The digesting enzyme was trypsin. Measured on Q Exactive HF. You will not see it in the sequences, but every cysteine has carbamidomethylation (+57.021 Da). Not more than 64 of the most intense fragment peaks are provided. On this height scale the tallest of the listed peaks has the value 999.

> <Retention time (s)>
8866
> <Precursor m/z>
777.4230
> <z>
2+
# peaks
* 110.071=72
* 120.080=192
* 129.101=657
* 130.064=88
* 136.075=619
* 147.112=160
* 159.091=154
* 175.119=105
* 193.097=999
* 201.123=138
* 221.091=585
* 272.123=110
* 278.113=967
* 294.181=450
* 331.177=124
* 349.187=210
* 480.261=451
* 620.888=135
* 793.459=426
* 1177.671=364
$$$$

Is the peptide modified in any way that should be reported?
None to report.

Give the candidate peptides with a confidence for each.
GYGVGDVISLLWFK
Probability: 99%
Could also be: none close

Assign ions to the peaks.
147.112: y1, 294.181: y2, 480.261: y3, 793.459: y6, 221.091: b2, 278.113: b3, 129.101: y1-H2O, 193.097: a2, 201.123: int. IS, 272.123: int. VGD, 120.080: imm(F), 136.075: imm(Y), 159.091: imm(W)

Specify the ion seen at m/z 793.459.
m/z: 793.459 | Ion: y6 | Description: the last 6 residues (SLLWFK), charge 1+

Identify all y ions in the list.
y1, y2, y3 and y6.

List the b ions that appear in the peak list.
b2 and b3.

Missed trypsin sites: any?
None.